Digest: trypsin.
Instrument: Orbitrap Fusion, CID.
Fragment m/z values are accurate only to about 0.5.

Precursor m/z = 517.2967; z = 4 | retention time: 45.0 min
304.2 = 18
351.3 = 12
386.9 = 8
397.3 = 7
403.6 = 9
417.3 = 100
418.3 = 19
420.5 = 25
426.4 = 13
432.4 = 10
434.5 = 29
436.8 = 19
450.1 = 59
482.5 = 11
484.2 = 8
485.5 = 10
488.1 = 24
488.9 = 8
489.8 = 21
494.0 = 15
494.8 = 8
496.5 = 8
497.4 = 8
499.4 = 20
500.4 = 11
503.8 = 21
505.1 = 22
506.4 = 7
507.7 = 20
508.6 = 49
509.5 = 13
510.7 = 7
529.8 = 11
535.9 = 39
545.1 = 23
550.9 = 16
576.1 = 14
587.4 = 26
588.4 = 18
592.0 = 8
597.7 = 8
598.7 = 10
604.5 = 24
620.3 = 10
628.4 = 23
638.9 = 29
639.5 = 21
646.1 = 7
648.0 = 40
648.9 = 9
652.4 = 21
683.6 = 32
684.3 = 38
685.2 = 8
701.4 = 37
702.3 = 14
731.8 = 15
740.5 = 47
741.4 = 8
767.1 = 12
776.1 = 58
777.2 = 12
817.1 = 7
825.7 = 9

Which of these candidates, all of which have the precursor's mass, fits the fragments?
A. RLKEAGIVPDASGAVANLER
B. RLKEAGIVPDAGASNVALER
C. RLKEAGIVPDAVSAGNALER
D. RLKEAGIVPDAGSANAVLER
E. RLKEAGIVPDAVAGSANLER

Answer: D

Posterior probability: 99%
Explained peaks: y2 at 304.2, y3 at 417.3, y3 isotope at 418.3, b8^2 at 434.5, b11^2 at 576.1, y5 at 587.4, b12^2 at 604.5, b13^2 at 648.0, b14^2 at 683.6, y6 at 701.4, y6 isotope at 702.3, b15^2 at 740.5, b16^2 at 776.1, b17^2 at 825.7